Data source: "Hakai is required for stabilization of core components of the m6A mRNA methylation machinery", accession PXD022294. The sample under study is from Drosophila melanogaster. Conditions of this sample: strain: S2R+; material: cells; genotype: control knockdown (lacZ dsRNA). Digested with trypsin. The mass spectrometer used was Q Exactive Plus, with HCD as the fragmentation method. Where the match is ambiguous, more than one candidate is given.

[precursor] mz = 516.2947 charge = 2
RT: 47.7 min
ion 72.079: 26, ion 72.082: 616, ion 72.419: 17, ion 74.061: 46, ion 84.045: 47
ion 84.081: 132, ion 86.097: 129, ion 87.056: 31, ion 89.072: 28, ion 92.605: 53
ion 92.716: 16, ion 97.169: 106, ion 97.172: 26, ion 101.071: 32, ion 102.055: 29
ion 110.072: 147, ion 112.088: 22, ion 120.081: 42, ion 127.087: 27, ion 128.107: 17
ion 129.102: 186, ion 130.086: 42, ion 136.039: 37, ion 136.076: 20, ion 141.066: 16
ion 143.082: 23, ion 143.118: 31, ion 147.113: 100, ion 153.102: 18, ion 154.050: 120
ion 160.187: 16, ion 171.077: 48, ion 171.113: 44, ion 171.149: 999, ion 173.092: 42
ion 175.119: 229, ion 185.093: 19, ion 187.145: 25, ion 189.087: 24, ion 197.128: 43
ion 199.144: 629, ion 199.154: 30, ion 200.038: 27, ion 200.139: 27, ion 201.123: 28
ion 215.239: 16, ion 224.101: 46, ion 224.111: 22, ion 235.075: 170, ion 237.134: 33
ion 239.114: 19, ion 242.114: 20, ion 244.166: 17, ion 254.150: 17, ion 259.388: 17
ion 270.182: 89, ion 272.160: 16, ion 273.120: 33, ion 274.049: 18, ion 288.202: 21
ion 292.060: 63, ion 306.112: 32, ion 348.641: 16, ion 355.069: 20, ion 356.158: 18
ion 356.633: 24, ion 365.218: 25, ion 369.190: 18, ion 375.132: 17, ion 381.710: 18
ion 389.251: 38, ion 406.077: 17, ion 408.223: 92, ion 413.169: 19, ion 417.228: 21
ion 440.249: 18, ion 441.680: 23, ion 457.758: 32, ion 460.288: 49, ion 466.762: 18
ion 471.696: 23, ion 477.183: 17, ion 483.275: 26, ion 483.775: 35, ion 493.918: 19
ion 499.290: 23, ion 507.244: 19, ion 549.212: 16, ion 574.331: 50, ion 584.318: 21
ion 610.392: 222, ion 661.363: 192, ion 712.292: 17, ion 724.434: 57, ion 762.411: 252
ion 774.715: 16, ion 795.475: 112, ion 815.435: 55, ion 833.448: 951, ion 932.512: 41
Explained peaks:
mz,ion
72.08,immonium V
74.06,immonium T
86.10,immonium L/I
87.06,immonium N
112.09,immonium R-NH3
143.12,internal VA-CO
171.08,internal TS-H2O
171.11,internal VA
171.15,a2
173.09,internal AT
175.12,y1
189.09,internal TS
199.14,b2
254.15,internal VAT-H2O
270.18,b3
272.16,internal VAT
273.12,internal SNA
288.20,y2
381.71,y7^2+
389.25,y3
408.22,y8-H2O^2+
417.23,y8^2+
440.25,b5-H2O
457.76,y9-H2O^2+
460.29,y4
466.76,y9^2+
574.33,y5
661.36,y6
762.41,y7
815.44,y8-H2O
833.45,y8
932.51,y9
Ranking: {"VVATSNATLR": "99%"}
Modified residues: none; Chemical formula: C43H78N14O15; Theoretical neutral mass: 1030.5771 Da; Matched intensity: 64%; Bond coverage: 9 of 9; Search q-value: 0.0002